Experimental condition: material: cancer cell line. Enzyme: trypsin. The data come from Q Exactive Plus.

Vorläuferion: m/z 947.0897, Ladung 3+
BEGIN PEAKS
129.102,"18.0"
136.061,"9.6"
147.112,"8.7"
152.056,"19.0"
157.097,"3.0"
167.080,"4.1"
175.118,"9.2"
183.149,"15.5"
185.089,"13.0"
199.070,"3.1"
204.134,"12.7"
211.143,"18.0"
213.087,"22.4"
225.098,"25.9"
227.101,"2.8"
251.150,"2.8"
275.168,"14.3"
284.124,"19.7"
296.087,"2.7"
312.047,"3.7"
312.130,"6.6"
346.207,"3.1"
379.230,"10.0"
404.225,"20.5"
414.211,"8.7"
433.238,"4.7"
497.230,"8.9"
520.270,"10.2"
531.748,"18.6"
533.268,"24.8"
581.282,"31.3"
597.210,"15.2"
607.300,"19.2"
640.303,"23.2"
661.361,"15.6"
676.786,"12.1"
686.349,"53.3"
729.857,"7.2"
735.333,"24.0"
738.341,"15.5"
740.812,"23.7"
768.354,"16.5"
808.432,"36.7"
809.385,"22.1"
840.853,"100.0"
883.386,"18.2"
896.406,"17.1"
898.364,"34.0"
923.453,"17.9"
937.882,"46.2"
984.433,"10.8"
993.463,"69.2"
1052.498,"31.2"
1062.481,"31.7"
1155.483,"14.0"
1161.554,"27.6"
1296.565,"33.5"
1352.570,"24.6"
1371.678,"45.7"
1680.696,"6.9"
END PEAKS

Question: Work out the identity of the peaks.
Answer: y1-H2O (129.102), y1 (147.112), PL-CO internal (183.149), y2 (204.134), PL internal (211.143), b2 (225.098), y3 (275.168), b3 (312.130), y4 (346.207), y5 (433.238), y11^2+ (497.230), y6 (520.270), y12-H3PO4^2+ (531.748), y13-H3PO4^2+ (581.282), y7 (607.300), b7 (640.303), b14-H2O^2+ (676.786), y15-H3PO4^2+ (686.349), y16-H3PO4^2+ (729.857), y15^2+ (735.333), y8 (738.341), b8 (768.354), y9 (809.385), b9 (883.386), y10 (896.406), b10 (984.433), y11 (993.463), y12-H3PO4 (1062.481), b12 (1155.483), y13-H3PO4 (1161.554), b14-H2O (1352.570), y15-H3PO4 (1371.678)

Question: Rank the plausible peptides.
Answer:
- SHSTGGLQDTGNQSPLVS(ph)PSAMSSSAAGK [99%]

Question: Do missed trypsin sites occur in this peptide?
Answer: No.

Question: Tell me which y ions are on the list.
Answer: y1, y2, y3, y4, y5, y6, y7, y8, y9, y10, y11 and y15.

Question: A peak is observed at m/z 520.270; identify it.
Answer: It is y6 at m/z 520.270: the last 6 residues (SSAAGK), charge 1+.

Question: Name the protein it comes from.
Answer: Neuron navigator 3 (NAV3, Q8IVL0), residues 1446 to 1474.